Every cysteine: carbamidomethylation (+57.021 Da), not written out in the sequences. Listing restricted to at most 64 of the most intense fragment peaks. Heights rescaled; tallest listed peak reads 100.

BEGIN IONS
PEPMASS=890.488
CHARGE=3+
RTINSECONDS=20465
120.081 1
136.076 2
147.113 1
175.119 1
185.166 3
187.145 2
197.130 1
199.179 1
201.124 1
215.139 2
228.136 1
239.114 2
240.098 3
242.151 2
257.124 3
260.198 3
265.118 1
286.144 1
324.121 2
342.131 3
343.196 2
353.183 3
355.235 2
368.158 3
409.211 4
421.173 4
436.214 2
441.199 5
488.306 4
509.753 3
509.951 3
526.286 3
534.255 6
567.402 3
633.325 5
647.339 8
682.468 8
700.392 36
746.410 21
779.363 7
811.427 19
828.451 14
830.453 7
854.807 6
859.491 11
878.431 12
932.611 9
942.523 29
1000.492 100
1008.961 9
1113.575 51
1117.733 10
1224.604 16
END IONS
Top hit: LVYEQLLVTLQQQLGDQPDEVLK
How sure: good, 90%
PTMs: none
Formula: C120H197N29O39
Cleavages seen: 10 of 22
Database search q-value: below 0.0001
From protein: Putative activating signal cointegrator 1 complex subunit 3 family 1 ASCC3L1 (BN1205_063760, A0A125YK31)
Species: Toxoplasma gondii
Neutral mass: 2668.442 Da
What each peak is: 136.076 Imm-Y | 147.113 y1 | 185.166 a2 | 187.145 internal TL-CO | 197.130 internal TL-H2O | 201.124 internal VT | 215.139 internal TL | 242.151 internal QL | 257.124 internal QQ | 260.198 y2 | 324.121 internal PDE-H2O | 342.131 internal PDE | 343.196 internal TLQ | 355.235 internal QLL | 421.173 internal YEQ | 441.199 internal PDEV | 488.306 y4 | 534.255 internal YEQL | 633.325 b5 | 700.392 y6 | 746.410 b6 | 811.427 y7-NH3 | 828.451 y7 | 859.491 b7 | 1000.492 y9 | 1113.575 y10 | 1224.604 y11-NH3

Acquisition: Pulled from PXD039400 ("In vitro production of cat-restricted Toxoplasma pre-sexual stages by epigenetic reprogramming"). Species listed for the study: Homo sapiens and Toxoplasma gondii RH. Recorded for this sample: strain: RH AP2XII-1 mAID / AP2XI-2 mAID; material: infected human foreskin fibroblast cells; genotype: AP2XII-1 and AP2XI-2 conditional double knockdown (auxin-inducible degron); treatment: indole-3-acetic acid (AP2 depletion); time: 48 h; medium: DMEM with 10% fetal bovine serum. Protease for the digest: trypsin. The experiment used Q Exactive HF as its mass spectrometer.